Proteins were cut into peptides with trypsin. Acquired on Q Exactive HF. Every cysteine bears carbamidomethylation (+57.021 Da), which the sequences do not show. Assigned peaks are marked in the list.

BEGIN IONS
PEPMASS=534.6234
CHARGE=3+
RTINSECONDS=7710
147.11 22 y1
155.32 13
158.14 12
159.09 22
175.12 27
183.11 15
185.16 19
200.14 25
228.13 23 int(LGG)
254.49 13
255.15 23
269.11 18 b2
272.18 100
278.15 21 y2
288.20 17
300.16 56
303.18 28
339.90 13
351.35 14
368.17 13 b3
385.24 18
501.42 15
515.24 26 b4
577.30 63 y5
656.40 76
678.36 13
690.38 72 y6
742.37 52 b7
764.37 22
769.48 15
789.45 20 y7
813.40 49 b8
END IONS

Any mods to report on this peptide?
None to report.

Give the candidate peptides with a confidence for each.
HMVFLGGAVLADIMK
Confidence: very strong, 99%

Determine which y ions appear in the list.
y1, y2, y5, y6 and y7.